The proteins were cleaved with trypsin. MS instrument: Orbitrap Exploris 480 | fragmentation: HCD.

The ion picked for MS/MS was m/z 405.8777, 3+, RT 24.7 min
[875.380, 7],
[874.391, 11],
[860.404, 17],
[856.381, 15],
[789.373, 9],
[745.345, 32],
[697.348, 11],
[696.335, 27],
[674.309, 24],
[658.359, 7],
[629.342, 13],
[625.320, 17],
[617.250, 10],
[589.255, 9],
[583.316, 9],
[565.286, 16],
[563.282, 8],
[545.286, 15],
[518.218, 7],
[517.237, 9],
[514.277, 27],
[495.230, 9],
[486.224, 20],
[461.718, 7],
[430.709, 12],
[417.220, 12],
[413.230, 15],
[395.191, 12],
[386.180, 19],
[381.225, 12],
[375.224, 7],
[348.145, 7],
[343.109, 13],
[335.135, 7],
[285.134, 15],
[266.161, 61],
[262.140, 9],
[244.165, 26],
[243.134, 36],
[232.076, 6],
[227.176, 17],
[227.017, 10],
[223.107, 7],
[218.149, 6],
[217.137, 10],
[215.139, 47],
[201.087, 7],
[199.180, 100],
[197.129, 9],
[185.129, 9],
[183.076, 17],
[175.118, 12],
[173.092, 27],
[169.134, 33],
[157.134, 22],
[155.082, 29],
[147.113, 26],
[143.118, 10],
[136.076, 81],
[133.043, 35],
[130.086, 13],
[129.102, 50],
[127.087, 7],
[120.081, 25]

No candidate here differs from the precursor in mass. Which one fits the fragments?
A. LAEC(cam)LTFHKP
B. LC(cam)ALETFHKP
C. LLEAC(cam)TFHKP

C: LLEAC(cam)TFHKP. Matched b and y ions by option: 4 for A, 3 for B and 9 for C.

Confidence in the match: 99%
Ion assignments: 120.081 is imm(F), 133.043 is imm(C(cam)), 199.180 is a2, 227.176 is b2, 244.165 is y2, 381.225 is y3, 386.180 is y6-H2O 2+, 395.191 is y6 2+, 413.230 is int(FHK), 430.709 is y7 2+, 486.224 is y8-H2O 2+, 495.230 is y8 2+, 514.277 is int(TFHK), 629.342 is y5, 789.373 is y6, 860.404 is y7